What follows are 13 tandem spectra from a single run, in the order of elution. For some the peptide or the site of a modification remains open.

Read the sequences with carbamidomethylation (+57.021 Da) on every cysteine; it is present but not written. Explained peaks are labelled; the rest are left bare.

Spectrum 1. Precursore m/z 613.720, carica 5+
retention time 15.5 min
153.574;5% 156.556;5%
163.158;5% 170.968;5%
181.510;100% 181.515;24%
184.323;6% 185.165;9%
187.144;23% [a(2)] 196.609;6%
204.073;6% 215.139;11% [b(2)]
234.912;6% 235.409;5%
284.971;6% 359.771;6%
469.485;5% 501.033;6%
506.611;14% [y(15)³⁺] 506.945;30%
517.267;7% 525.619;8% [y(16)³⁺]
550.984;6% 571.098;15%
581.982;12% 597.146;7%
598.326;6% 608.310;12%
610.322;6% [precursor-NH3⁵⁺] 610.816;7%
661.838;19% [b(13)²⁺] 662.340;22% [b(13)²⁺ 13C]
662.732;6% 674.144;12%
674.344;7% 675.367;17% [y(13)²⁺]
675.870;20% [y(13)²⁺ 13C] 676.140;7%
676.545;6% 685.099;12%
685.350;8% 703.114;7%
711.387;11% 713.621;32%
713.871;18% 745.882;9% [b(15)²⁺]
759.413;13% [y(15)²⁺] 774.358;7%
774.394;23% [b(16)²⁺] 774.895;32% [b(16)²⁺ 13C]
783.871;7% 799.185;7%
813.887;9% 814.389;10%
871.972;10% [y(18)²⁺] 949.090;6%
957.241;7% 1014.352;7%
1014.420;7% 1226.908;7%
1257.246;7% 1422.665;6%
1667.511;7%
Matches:
1. TLLGAHYMHLGGAPAGPAGTGKTETTKDLAK [possible]

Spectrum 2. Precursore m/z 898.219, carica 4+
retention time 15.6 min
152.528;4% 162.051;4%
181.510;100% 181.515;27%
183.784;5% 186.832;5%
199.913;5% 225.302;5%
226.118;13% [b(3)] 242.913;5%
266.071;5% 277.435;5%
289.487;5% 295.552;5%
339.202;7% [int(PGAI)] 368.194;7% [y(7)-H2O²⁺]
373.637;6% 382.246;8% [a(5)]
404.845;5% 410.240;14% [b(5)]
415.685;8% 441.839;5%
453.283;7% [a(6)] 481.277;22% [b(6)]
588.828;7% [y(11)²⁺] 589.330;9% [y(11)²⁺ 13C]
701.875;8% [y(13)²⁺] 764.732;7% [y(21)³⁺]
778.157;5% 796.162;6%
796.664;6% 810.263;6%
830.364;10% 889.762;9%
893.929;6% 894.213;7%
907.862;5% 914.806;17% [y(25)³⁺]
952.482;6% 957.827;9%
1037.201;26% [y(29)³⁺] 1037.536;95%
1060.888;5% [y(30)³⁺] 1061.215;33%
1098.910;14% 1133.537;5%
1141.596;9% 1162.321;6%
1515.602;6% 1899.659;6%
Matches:
1. APGAIAPAAQPQPQPQPQRPGEPELRPGEPSAPPR [possible]

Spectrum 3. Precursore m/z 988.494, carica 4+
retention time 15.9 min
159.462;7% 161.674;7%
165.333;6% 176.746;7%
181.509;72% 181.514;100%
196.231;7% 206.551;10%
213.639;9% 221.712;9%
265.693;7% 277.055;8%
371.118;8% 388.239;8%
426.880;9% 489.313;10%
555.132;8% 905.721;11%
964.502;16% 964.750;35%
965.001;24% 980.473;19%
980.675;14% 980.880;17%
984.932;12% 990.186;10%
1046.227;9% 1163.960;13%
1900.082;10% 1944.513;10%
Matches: unassigned

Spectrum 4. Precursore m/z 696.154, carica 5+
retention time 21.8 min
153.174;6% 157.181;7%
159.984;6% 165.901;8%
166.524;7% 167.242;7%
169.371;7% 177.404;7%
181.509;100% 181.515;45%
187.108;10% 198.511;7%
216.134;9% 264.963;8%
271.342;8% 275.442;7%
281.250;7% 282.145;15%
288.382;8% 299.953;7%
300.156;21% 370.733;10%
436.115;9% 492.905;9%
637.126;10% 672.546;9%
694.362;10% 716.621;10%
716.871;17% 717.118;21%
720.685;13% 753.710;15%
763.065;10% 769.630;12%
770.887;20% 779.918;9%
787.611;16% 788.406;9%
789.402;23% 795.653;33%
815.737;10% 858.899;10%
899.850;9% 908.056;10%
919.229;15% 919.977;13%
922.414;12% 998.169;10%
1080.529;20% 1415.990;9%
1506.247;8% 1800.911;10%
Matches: unidentified

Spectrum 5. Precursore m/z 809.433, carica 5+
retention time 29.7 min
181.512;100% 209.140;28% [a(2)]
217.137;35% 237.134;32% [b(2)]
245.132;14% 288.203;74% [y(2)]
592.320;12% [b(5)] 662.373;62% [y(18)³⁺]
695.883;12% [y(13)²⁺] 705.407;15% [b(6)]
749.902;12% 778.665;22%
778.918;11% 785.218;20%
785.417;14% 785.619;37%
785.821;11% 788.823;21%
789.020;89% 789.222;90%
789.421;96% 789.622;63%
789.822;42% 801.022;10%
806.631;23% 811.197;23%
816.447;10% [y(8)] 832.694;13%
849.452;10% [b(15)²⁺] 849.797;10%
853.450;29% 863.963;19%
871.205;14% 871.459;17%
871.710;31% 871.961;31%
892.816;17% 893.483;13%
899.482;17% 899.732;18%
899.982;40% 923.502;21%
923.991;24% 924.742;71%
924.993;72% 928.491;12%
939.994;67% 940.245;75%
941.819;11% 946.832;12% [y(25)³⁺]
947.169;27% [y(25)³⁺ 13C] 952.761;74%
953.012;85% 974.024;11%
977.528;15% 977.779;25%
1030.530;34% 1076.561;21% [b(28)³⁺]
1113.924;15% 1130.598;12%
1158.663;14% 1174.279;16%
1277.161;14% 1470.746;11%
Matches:
1. HVVQQLLDSGKYEVTVFDVRPLESPRPHASVVGDLR [probable]

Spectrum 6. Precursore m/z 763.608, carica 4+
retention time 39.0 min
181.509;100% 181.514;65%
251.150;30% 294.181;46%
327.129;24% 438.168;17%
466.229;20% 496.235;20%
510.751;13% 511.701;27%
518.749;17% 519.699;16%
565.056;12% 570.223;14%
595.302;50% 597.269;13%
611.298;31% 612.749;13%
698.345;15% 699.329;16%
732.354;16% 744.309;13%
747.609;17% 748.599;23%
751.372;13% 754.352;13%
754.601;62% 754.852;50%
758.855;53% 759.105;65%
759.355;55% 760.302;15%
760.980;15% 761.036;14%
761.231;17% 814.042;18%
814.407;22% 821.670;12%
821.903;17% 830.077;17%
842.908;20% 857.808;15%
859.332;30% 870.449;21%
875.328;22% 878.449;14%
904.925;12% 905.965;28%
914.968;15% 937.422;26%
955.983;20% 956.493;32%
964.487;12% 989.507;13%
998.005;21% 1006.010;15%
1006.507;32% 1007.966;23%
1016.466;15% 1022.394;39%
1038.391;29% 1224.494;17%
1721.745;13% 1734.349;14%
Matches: no peptide assigned
Some peaks fit a peptide that may have been co-isolated: LHNM(+15.99)VPDNVEVIHQIATTYDM(+15.99)MGDFK, 4+, precursor 763.36. Ions: b(2) 251.150, y(2) 294.181, y(4) 466.229, y(5) 597.269, b(5) 611.298, y(6) 744.309, y(7) 859.332, b(8) 937.422, y(8) 1022.394, y(10) 1224.494

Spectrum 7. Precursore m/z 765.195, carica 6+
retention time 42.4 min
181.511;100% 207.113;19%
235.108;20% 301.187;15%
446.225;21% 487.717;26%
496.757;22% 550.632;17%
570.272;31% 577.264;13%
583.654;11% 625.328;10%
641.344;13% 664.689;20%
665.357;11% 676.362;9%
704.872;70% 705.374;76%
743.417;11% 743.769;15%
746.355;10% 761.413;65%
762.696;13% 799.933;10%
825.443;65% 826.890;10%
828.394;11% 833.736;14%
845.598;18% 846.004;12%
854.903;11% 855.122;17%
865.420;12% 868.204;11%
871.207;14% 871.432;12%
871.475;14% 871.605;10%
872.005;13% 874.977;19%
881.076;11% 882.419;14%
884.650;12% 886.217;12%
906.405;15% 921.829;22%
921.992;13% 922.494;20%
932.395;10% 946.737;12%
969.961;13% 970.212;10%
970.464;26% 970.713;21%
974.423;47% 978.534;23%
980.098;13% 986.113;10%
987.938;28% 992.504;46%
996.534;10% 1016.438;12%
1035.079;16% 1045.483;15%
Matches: unassigned

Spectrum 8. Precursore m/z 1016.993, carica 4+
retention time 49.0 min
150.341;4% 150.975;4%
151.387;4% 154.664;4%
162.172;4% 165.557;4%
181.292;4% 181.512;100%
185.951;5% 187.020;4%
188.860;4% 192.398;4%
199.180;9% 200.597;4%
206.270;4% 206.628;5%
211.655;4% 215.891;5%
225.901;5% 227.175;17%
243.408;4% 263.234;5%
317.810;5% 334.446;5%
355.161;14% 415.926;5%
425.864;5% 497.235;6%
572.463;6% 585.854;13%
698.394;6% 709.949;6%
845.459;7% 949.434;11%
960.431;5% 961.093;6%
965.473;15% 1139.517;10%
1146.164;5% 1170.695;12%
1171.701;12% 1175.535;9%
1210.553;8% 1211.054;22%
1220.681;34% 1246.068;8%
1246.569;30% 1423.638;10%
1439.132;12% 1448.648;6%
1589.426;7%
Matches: unidentified

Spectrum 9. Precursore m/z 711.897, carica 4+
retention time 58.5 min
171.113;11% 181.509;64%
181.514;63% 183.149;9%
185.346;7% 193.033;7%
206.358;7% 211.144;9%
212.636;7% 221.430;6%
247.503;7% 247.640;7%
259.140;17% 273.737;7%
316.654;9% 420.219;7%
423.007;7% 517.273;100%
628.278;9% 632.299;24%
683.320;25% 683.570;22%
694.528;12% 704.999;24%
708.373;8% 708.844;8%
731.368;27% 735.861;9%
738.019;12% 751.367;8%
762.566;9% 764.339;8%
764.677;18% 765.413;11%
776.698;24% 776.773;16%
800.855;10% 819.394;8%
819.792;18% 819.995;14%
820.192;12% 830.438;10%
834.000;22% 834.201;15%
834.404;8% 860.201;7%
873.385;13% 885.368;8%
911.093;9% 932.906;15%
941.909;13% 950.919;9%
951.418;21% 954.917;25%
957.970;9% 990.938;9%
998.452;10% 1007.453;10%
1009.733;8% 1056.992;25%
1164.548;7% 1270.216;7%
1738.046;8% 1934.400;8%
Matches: no reliable match

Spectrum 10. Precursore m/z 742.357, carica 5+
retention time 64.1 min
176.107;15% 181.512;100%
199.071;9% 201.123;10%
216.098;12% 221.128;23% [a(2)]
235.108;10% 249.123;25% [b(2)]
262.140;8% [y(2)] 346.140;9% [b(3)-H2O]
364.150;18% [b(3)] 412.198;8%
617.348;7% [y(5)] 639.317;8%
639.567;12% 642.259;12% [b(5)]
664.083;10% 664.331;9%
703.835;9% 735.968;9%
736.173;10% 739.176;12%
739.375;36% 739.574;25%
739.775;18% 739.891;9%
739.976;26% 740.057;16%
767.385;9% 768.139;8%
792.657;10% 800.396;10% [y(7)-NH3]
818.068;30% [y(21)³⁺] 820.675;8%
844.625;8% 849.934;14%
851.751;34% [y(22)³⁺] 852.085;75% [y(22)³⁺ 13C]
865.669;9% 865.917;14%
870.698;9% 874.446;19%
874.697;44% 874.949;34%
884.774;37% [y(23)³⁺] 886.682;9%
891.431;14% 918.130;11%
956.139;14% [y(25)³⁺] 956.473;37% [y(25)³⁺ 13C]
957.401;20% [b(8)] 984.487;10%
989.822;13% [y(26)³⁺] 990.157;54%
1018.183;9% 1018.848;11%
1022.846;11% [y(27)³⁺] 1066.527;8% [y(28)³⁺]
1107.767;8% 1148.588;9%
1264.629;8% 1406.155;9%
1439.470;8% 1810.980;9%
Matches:
1. FTDFMVTDVVTGECFRADHLLEGHLEALLEDK [probable]

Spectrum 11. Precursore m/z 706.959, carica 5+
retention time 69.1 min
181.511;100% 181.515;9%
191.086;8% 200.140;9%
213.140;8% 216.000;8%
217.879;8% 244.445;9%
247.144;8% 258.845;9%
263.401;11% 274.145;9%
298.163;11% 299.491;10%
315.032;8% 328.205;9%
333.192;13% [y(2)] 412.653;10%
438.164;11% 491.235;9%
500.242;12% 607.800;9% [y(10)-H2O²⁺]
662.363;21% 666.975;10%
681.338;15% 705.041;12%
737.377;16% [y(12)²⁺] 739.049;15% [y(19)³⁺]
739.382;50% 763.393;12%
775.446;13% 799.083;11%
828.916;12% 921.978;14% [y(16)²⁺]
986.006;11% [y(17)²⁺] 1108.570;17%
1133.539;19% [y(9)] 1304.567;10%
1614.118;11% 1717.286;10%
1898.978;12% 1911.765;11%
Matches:
1. EEAGSLGVQQVFAPFQGLQALQVSDFNTHVWK [possible]

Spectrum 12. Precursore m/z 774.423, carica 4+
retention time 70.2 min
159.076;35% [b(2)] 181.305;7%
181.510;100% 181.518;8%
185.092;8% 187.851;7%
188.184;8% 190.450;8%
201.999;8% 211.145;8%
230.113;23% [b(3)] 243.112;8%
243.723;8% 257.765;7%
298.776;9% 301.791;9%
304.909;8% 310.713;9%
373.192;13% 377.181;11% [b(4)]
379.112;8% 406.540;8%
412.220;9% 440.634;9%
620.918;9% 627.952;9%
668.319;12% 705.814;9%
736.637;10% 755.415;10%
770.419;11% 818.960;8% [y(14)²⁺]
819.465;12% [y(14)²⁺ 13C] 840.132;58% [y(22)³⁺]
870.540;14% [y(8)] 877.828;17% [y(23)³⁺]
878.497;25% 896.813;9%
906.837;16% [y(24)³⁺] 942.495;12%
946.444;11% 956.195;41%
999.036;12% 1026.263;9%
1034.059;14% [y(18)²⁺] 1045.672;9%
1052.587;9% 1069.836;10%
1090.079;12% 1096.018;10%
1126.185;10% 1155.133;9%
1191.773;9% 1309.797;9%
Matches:
1. TGAFSLPILQALMDKPQEHFALILSPTR [probable]

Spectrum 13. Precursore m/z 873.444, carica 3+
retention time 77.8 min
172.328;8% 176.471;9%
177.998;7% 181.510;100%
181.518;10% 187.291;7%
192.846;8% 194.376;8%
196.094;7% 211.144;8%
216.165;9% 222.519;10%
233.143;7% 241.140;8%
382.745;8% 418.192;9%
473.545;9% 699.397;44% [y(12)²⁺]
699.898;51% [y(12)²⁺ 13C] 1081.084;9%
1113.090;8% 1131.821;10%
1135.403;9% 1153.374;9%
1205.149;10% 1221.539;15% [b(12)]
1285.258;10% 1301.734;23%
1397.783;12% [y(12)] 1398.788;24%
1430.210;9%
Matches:
1. NDGGKGDFLESTPPMLGIWETLLK [possible]

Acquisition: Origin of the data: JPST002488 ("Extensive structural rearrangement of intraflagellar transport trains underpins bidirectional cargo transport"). The biological source of the sample is Chlamydomonas reinhardtii. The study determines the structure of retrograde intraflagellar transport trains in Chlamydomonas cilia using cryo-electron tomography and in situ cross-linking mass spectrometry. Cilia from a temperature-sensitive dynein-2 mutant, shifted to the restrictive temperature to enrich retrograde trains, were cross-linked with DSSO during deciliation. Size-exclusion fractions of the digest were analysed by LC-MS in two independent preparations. Sample details: strain: CC-4422 (dhc1b-3, mt+); genotype: dhc1b-3 temperature-sensitive dynein-2 heavy chain mutant; material: cilia; treatment: 34 °C for 10 hours, in situ DSSO cross-linking; medium: Tris-acetate-phosphate (TAP); extract: DSSO cross-linked peptides, size exclusion chromatography fraction; fraction: SEC A4. Enzyme used for proteolysis: trypsin. Instrument = Orbitrap Eclipse.